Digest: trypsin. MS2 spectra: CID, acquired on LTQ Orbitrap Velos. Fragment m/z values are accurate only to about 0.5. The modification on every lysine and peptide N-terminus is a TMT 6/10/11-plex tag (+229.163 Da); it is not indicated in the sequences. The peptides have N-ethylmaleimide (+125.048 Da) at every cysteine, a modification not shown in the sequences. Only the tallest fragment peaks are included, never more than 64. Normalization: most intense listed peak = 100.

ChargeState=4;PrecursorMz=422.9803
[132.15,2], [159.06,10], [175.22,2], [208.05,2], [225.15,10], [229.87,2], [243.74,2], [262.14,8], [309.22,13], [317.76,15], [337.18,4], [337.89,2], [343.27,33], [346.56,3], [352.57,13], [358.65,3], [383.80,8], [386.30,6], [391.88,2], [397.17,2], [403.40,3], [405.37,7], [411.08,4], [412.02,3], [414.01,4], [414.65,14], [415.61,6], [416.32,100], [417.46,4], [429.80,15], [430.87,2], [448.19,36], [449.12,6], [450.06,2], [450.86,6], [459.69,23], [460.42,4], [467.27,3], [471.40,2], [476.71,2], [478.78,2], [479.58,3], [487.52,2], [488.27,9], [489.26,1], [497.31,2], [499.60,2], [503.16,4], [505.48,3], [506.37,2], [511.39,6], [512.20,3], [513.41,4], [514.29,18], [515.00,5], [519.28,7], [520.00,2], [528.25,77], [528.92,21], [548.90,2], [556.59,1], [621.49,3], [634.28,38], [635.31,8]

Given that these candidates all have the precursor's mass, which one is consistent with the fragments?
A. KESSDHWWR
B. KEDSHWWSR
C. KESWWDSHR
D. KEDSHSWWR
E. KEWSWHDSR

Option B, KEDSHWWSR. Count the b and y ions that match: 5 for A, 17 for B, 5 for C, 12 for D and 7 for E.

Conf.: confident, 99%
Peak identities: {"imm. W": 159.06, "y1": 175.22, "y2": 262.14, "y4^2": 317.76, "b5^3": 352.57, "b6^3": 414.65, "b3^2": 416.32, "y6^2": 429.80, "y3": 448.19, "y3 13C": 449.12, "b4^2": 459.69, "b5^2": 528.25, "y4": 634.28, "y4 13C": 635.31}